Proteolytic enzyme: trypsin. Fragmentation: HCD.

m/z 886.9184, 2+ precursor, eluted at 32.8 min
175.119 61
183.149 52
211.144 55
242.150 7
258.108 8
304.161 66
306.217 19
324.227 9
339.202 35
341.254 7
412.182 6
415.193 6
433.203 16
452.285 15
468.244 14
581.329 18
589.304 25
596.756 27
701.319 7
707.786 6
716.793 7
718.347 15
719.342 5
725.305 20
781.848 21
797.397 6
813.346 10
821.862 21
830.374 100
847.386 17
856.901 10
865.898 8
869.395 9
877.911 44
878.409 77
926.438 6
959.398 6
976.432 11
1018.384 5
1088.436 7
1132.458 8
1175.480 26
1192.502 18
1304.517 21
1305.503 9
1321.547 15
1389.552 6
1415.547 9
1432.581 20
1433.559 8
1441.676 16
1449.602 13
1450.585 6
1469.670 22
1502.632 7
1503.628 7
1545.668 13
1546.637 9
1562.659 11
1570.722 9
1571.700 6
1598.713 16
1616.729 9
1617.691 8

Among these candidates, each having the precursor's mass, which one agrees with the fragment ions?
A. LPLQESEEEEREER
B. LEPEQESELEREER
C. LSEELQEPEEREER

Best fit: A
Number of matched b and y ions: 22 for A, 9 for B and 10 for C.

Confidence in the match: secure
Annotated peaks: y1 175.12 | y2 304.16 | y3 433.20 | y4 589.30 | y5 718.35 | y6 847.39 | y7 976.43 | y9 1192.50 | y9++ 596.76 | y10 1321.55 | y11 1449.60 | y11++ 725.31 | y12++ 781.85 | y13++ 830.37 | b2 211.14 | b3 324.23 | b4 452.29 | b5 581.33 | b7 797.40 | b8 926.44 | b12 1469.67 | b13 1598.71 | y3-H2O 415.19 | y5-NH3 701.32 | y7-NH3 959.40 | y8-NH3 1088.44 | y9-NH3 1175.48 | y10-NH3 1304.52 | y11-NH3 1432.58 | y11-NH3++ 716.79 | y12-NH3 1545.67 | y13-NH3++ 821.86 | b3-H2O 306.22 | a2 183.15 | a12 1441.68 | a13 1570.72 | parent-H2O++ 877.91 | parent-NH3++ 878.41 | LQ internal 242.15 | QE internal 258.11 | PLQ internal 339.20 | PLQE internal 468.24